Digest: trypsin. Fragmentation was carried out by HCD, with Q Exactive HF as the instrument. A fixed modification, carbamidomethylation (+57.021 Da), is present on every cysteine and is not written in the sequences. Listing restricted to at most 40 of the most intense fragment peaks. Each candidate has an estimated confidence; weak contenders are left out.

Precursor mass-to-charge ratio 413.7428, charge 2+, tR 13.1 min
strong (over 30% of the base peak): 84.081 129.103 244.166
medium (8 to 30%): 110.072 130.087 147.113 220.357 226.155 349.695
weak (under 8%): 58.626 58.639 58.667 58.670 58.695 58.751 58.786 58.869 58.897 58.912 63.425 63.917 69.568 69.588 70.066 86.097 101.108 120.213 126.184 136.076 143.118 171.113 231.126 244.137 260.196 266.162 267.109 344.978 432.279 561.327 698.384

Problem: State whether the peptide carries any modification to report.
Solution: No, none.

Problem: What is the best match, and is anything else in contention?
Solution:
1. KHEATLK, near certain, 99%

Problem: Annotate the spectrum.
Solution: {"84.081": "immonium K-NH3", "129.103": "y1-H2O", "147.113": "y1", "130.087": "y1-NH3", "110.072": "immonium H", "349.695": "y6 2+", "86.097": "immonium L/I", "432.279": "y4", "561.327": "y5", "698.384": "y6", "101.108": "a1", "260.196": "y2", "266.162": "b2"}

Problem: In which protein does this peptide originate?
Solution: NADH dehydrogenase [ubiquinone] 1 beta subcomplex subunit 4 (ND-B15, Q6IDF5), residues 14 to 20.